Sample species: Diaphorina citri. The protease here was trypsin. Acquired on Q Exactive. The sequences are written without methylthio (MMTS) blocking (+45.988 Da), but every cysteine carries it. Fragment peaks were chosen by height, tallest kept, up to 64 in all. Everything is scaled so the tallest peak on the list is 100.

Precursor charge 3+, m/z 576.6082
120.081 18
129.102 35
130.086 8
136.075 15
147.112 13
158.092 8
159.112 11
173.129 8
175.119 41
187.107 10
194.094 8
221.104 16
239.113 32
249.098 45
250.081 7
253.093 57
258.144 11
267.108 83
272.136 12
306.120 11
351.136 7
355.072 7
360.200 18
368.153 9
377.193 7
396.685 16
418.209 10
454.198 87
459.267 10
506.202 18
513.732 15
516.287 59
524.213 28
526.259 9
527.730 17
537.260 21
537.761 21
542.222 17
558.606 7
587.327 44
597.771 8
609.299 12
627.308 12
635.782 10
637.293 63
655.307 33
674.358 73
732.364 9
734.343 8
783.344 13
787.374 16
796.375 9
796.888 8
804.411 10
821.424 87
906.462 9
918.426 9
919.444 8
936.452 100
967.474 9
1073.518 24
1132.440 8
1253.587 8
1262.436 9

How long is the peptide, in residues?
Residue count: 16.

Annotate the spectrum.
175.119 = y1 +R | 360.200 = y3 +AN | 459.267 = y4 +V | 516.287 = y5 +G | 587.327 = y6 +A | 674.358 = y7 +S | 821.424 = y8 +F | 936.452 = y9 +D | 1073.518 = y10 +H | 537.260 = y10 2+ | 267.108 = b2 +HE | 368.153 = b3 +T | 542.222 = b5 +SS | 655.307 = b6 +I | 396.685 = b7 2+ +H | 454.198 = b8 2+ +D | 527.730 = b9 2+ +F | 158.092 = y1-NH3 | 272.136 = y2-NH3 | 787.374 = y15-NH3 2+ | 249.098 = b2-H2O | 524.213 = b5-H2O | 637.293 = b6-H2O | 239.113 = a2 | 627.308 = a6 | 253.093 = int HD | 120.081 = imm. F | 537.761 = y10 2+ 13C

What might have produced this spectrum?
HETSSIHDFSAGVANR
P(correct): 99%

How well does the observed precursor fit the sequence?
The computed m/z is 576.6080; the error is therefore +0.3 ppm.

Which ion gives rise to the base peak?
Peak m/z 936.452 -> y9: the last 9 residues (DFSAGVANR), charge 1+.